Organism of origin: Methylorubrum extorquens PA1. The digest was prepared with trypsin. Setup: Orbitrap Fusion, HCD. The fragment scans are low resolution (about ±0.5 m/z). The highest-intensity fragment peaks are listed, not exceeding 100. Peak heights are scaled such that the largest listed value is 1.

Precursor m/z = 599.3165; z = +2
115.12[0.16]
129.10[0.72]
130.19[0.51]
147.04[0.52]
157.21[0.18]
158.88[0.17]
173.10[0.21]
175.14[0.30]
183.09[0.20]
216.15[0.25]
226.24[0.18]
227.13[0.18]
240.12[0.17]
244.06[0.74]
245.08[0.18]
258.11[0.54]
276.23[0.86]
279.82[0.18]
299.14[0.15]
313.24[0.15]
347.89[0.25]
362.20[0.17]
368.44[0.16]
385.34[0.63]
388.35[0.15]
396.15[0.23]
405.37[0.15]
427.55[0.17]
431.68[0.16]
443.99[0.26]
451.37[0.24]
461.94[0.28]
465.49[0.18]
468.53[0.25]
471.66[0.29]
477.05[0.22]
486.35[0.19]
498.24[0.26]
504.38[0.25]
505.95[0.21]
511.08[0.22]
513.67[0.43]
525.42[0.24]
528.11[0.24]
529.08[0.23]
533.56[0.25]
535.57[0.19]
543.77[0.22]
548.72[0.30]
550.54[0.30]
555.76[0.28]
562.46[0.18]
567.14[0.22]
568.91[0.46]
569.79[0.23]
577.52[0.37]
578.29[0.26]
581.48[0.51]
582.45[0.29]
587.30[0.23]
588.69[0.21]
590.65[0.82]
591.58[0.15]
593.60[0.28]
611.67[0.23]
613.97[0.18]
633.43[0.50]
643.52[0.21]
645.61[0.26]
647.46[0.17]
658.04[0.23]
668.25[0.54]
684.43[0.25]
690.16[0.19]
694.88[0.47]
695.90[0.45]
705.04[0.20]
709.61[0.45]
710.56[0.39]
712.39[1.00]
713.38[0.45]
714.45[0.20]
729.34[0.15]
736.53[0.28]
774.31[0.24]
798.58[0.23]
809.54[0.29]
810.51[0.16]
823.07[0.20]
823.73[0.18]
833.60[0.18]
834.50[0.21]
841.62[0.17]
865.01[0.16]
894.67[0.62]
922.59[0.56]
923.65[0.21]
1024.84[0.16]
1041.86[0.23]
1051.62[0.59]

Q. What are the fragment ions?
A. [(147.04, "y1"), (276.23, "y2"), (486.35, "y4"), (587.30, "y5"), (244.06, "b2"), (712.39, "b6"), (809.54, "b7"), (922.59, "b8"), (1051.62, "b9"), (226.24, "b2-H2O"), (216.15, "a2"), (129.10, "a1 or y1-H2O"), (590.65, "precursor-H2O^2"), (713.38, "b6 M+1"), (810.51, "b7 M+1"), (923.65, "b8 M+1")]

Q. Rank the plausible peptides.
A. RSGYFTPLEK - 99%

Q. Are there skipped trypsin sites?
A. Cleavage did not occur after R1; the total is 1.

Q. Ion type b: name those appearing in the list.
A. b2, b6, b7, b8 and b9.